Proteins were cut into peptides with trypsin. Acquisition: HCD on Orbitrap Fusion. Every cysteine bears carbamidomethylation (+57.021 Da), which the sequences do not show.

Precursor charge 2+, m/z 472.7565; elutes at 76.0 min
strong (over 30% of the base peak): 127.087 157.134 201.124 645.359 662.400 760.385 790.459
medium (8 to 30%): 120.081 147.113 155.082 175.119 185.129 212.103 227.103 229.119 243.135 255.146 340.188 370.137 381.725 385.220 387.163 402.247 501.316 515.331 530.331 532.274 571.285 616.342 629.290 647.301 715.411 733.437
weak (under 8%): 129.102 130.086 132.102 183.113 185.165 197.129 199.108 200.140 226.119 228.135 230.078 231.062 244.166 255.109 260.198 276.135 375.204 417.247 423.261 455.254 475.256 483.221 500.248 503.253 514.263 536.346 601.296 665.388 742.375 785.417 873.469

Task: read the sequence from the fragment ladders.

Precursor m/z = 472.7565, charge = 2+, neutral mass = 943.498 Da.

y series, reading in from the C-terminus, initial value water plus a proton (19.018):
y1 132.102: +113.084 = L/I
y? 530.331: +398.229 = an unread stretch
y? 645.359: +115.028 = D
y? 760.385: +115.026 = D
y? 873.469: +113.084 = L/I
The gap from the last y ion to the whole peptide (MH+) is 71.04, which corresponds to A

With a proton (1.007) as the starting point, the b ladder from the N-terminus reads:
b2 185.129: +184.122 = a gap (could be A + L/I, in either order)
b? 571.285: +386.156 = an unread stretch
Between the last b ion and the whole peptide (MH+ - H2O): 355.21 = an unread stretch

From b 571.285, y 530.331 and the neutral mass: 156.10 = R
From b 571.285, y 132.102 and the neutral mass: 242.13 = a gap (could be E + L/I, or K + N, in either order)

These steps get as far as ALDDR{242.13}L, leaving the gaps open. Mass does not tell L from I, so L stands for either.

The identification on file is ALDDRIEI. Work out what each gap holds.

The gap of 242.13 is IE, calculated 242.127.
Peptide mass: 943.497 Da (calculated).

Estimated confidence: 99%
Assigned peaks:
157.134	a2
760.385	y6
645.359	y5
530.331	y4
185.129	b2
387.163	int DDR
243.135	y2-18
571.285	b5
385.220	int DRI
132.102	y1
873.469	y7
514.263	int DRIE
742.375	y6-18
500.248	int LDDR
Another precursor seems to contribute: GPGAFINIR (2+, m/z 472.77): b2 155.082, y1 175.119, b3 212.103, y3 402.247, y4 515.331, y5 662.400, y6 733.437, y7 790.459